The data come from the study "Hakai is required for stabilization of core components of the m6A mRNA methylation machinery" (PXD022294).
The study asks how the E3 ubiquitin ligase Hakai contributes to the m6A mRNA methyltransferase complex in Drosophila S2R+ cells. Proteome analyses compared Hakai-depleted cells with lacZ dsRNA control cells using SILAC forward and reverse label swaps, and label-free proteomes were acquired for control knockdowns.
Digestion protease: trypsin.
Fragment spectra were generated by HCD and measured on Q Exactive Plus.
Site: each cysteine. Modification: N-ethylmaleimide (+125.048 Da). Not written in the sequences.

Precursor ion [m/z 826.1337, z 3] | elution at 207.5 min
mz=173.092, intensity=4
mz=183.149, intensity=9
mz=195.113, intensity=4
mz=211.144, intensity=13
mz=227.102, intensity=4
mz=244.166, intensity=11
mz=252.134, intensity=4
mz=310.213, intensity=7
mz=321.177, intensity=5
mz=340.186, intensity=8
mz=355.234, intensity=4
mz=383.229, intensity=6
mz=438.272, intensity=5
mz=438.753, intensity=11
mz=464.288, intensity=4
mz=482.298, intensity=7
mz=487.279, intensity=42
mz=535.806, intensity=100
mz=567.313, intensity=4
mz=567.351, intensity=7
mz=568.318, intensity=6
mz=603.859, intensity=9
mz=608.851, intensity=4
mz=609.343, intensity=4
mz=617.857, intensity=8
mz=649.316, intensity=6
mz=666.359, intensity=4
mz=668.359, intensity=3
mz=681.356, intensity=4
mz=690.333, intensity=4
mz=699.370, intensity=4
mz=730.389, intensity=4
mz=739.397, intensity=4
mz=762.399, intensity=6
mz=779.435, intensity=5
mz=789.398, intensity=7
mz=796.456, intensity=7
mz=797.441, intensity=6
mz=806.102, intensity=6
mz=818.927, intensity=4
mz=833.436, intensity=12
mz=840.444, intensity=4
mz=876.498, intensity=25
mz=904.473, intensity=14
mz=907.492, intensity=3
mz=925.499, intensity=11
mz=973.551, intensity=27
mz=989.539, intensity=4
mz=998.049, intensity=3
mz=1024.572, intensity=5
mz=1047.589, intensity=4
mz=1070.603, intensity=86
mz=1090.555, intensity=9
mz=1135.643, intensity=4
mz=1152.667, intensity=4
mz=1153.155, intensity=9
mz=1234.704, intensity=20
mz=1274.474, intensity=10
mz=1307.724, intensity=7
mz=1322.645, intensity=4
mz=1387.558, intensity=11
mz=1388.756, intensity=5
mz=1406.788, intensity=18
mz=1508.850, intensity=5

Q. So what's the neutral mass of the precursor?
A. By the relation M = (m/z − 1.00728) × 3, M is 2475.379 Da.

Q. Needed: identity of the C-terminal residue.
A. That is lysine (K).

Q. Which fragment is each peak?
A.
173.092,b2+
183.149,internal-PL-CO
195.113,internal-PP
211.144,internal-PL
227.102,internal-PE
244.166,y2+
252.134,b3-H2O+
310.213,internal-PLV
340.186,internal-PEL
355.234,a4+
383.229,b4+
438.272,internal-PLVQ
438.753,y8++
464.288,b5-H2O+
482.298,b5+
487.279,y9++
535.806,y10++
567.313,internal-PLVQE
609.343,y5+
666.359,y6+
668.359,internal-PLVQET
739.397,b7+
840.444,b8+
876.498,y8+
973.551,y9+
989.539,y18-NH3++
998.049,y18++
1047.589,y19++
1070.603,y10+
1307.724,b12+
1406.788,b13+
1508.850,y14+

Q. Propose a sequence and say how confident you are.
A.
* ATPLVQETKPELVPPPIGFFAPK (confidence 99%)